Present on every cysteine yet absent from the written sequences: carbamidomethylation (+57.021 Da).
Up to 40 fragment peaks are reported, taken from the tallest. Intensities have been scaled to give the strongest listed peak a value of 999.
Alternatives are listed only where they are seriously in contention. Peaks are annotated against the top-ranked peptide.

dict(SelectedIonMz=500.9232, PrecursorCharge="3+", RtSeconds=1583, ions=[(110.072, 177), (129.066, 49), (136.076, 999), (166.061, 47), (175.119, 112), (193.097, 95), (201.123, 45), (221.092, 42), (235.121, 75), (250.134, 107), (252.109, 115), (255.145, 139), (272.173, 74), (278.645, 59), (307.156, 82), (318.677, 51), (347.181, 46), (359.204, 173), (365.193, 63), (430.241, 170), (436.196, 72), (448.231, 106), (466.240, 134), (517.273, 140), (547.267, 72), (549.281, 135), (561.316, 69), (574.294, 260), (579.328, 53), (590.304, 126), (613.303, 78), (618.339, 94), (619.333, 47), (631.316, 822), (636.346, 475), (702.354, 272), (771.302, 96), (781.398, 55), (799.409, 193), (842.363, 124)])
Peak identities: {"175.119": "y1", "272.173": "y2", "359.204": "y3", "430.241": "y4", "517.273": "y5", "574.294": "y6", "631.316": "y7", "702.354": "y8", "252.109": "b2", "365.193": "b3", "466.240": "b4", "579.328": "b5", "636.346": "b6", "318.677": "b6++", "799.409": "b7", "255.145": "y2-NH3", "250.134": "y5-H2O++", "278.645": "y6-H2O++", "613.303": "y7-H2O", "307.156": "y7-H2O++", "347.181": "b3-H2O", "448.231": "b4-H2O", "561.316": "b5-H2O", "618.339": "b6-H2O", "781.398": "b7-H2O", "129.066": "internal AG", "193.097": "internal GY-CO", "221.092": "internal GY", "110.072": "H immonium", "136.076": "Y immonium"}
Proposed peptide: HNLTIGYAGGSASPR (very high)
Formula: C64H101N21O21
Calculated monoisotopic mass: 1499.7481 Da

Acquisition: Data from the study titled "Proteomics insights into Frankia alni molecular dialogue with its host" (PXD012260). Derived from Frankia alni ACN14a. Conditions of this sample: strain: ACN14a. Digestion was done with trypsin. Tandem mass spectra were obtained on Q Exactive.